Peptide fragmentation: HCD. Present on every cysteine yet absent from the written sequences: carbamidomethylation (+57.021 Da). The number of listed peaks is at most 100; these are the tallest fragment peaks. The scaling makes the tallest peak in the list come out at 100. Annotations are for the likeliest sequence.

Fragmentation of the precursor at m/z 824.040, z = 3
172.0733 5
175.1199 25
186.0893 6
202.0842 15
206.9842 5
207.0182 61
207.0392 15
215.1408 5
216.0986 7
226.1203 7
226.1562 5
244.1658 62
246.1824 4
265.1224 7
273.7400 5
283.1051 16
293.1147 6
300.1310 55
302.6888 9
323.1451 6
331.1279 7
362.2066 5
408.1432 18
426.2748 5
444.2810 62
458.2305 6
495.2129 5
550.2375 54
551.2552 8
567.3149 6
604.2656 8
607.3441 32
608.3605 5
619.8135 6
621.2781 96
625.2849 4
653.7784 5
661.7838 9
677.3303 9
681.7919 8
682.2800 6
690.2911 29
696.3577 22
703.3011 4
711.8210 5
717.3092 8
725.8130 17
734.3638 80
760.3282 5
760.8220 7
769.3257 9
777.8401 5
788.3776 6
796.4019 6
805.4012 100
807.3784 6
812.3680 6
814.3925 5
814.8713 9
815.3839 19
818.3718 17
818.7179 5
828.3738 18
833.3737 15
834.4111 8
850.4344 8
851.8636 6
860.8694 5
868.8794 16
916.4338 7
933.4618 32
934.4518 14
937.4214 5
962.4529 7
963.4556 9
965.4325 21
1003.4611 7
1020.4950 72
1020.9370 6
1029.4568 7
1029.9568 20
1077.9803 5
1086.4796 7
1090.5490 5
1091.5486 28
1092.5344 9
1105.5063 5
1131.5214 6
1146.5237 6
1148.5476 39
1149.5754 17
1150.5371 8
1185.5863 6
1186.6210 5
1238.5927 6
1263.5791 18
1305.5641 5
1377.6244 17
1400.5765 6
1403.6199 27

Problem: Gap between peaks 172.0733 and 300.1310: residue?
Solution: Here the gap is 128.0577, a match for glutamine (Q) with its residue mass of 128.0586.

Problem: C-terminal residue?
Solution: Residue: arginine (R).

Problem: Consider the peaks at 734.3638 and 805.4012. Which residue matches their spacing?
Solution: Gap: 71.0374 | Match: alanine (A) | Residue mass: 71.0371

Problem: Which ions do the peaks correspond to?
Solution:
mz,ion
175.1199,y1 +R
550.2375,y4 +SCQ
621.2781,y5 +A
734.3638,y6 +L
805.4012,y7 +A
933.4618,y8 +Q
1020.4950,y9 +S
1148.5476,y11 +GA
1263.5791,y12 +D
1377.6244,y13 +N
1029.4568,y18++
172.0733,b2 +NG
300.1310,b3 +Q
828.3738,b7
965.4325,b8 +H
604.2656,b10++ +QN
661.7838,b11++ +D
690.2911,b12++ +G
725.8130,b13++ +A
769.3257,b14++ +S
868.8794,b16++ +QA
788.3776,y7-NH3
916.4338,y8-NH3
458.2305,y8-H2O++
1003.4611,y9-NH3
1131.5214,y11-NH3
1020.9370,y18-NH3++
283.1051,b3-NH3
717.3092,b13-NH3++
760.3282,b14-H2O++
760.8220,b14-NH3++
818.3718,p-NH3+++
186.0893,GQ internal
216.0986,SQ internal
331.1279,DGAS internal

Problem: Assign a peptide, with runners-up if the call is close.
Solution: NGQIHYDHQNDGASQALASCQR - 99%

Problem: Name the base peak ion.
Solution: What appears at m/z 805.4012 is y7, namely the last 7 residues (ALASCQR), charge 1+.

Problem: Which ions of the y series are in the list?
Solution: y1, y4, y5, y6, y7, y8, y9, y11, y12, y13 and y18.

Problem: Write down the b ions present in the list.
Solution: b2, b3, b7, b8, b10, b11, b12, b13, b14 and b16.